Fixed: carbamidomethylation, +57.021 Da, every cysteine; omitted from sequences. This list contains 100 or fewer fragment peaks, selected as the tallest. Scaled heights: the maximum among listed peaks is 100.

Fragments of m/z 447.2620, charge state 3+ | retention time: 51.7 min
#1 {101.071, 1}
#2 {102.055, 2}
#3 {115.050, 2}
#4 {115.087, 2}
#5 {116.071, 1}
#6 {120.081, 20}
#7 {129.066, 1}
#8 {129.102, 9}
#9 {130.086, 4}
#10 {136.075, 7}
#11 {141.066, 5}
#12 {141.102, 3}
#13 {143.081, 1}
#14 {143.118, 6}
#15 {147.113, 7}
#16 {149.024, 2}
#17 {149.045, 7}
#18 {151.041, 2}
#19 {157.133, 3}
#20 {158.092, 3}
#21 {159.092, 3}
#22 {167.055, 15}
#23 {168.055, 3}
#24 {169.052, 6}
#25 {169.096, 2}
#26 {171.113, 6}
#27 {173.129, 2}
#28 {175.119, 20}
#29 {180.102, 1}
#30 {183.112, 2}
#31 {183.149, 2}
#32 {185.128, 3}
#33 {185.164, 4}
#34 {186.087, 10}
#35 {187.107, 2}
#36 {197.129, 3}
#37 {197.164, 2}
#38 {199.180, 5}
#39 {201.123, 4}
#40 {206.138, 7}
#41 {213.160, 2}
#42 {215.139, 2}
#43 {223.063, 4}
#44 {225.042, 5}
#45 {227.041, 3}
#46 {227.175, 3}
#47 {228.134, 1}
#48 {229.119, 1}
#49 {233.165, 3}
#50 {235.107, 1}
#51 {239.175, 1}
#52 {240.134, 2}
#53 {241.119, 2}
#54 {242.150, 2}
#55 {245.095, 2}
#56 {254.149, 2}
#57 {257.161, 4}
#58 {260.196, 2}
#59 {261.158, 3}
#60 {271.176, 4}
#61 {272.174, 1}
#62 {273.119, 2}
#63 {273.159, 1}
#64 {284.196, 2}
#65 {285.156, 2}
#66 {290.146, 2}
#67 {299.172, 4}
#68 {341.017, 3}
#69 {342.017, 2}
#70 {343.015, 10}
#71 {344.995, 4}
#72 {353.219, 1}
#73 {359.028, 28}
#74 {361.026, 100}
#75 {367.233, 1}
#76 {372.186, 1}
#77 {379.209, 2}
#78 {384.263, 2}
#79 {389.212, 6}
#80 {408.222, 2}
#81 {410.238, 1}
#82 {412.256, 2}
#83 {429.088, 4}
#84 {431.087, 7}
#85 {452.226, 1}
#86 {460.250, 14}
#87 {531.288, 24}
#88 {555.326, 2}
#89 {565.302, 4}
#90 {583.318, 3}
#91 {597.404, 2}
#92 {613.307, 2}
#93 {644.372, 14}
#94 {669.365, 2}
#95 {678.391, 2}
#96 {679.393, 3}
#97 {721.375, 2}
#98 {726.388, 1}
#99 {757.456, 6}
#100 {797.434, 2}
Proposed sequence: GGAVGAGLLLAAVDR
ID confidence: 99%
Could also be: -
Formula: C58H102N18O18
Monoisotopic mass: 1338.7619 Da
Precursor error: +1.7 ppm
Share of listed intensity explained: 25%
Cleavages seen: 10 of 14
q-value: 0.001
Peak annotations:
115.05	b2
158.09	a3
175.12	y1
186.09	b3
228.13	int(GAV)
242.15	int(AGL)
257.16	a4
273.12	y2-NH3
284.20	int(GLL)
285.16	b4
290.15	y2
299.17	int(AVGA)
372.19	y3-NH3
389.21	y3
452.23	b7-H2O
460.25	y4
531.29	y5
555.33	a8
583.32	b8
644.37	y6
678.39	b9-H2O
757.46	y7

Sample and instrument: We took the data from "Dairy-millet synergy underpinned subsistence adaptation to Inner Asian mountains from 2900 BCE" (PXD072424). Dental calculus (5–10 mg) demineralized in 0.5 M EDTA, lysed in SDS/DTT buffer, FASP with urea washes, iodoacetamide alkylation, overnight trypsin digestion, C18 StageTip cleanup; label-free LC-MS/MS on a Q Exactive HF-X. Sample conditions: organism: Homo sapiens; material: dental calculus; extract: EDTA demineralization, FASP tryptic digest. For digestion, trypsin was used.